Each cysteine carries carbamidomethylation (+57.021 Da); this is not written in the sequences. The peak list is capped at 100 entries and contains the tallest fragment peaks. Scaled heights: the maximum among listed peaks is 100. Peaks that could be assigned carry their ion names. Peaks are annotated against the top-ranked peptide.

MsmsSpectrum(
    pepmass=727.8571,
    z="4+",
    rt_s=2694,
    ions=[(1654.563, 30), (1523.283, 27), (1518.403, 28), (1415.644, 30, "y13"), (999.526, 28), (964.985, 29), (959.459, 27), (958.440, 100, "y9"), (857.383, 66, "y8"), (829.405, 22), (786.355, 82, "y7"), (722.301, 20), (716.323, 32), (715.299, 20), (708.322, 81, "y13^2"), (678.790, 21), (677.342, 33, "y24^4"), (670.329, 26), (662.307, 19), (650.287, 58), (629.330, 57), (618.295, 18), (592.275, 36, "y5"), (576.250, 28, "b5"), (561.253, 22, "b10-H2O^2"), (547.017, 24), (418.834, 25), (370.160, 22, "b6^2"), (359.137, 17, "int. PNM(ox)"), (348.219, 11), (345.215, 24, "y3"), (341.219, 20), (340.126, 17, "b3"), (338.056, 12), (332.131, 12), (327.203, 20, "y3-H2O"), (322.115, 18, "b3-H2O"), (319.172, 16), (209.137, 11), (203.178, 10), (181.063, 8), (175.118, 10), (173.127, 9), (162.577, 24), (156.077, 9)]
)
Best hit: SDHHVYLEGTLLKPNM(ox)VTAGHSCPTK (confidence 0.90)
Modifications: oxidation on M16
Calculated monoisotopic mass: 2907.4007 Da
Error: -0.5 ppm
Explained intensity: 47%
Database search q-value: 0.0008
Specificity: one end was not made by the enzyme
Residues the ladder does not order: S1-D2, H4-V5, L7-K13, P14-V17, G20-H21, S22-C23, P24-K26

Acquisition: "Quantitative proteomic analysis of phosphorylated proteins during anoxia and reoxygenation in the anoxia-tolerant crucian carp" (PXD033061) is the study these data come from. organism=Carassius carassius. Conditions of this sample: material: brain; extract: phosphopeptides (TiO2 enrichment). The digest was prepared with trypsin. Analysis was carried out on Q Exactive.